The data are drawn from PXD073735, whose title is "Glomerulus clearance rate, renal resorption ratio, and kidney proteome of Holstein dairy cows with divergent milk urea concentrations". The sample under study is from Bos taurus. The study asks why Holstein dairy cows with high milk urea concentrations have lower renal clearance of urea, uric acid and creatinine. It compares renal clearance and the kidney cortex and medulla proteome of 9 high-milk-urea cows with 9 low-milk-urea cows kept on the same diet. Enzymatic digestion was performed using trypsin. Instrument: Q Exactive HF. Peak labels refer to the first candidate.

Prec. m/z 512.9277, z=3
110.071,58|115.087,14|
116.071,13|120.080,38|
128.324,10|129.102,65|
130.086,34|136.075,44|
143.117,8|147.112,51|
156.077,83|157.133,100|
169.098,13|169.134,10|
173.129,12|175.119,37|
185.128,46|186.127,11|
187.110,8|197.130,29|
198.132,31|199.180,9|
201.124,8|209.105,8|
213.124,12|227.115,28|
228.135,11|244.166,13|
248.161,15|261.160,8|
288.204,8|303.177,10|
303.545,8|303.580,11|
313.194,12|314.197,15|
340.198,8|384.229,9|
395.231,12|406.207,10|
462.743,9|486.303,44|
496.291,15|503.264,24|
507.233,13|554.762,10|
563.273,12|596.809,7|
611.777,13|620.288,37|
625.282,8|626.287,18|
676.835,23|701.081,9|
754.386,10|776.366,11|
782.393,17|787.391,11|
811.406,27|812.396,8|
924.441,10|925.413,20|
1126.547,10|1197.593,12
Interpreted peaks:
ion	m/z
y1	156.077
y2	227.115
y3	340.198
y6	787.391
y7	924.441
y9^2+	563.273
y10^2+	620.288
y11^2+	676.835
b2	185.128
b10	1197.593
y2-H2O	209.105
y9-NH3^2+	554.762
y10-NH3^2+	611.777
b4-NH3	395.231
a2	157.133
LN internal	228.135
H immonium	110.071
F immonium	120.080
Y immonium	136.075
Peptide candidates:
- ALLNNSHFYHLAH (confident, 98%)
Modified residues: none
Chemical formula: C71H101N21O18
Precursor error: -1.3 ppm
Share of listed intensity explained: 43%
Bond coverage: 8 of 12
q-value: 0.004
Source protein: Dihydrolipoyl dehydrogenase, mitochondrial (DLD, F1N206)
Position in protein: 90-102
Taxon: Bos taurus
Neutral mass: 1535.761 Da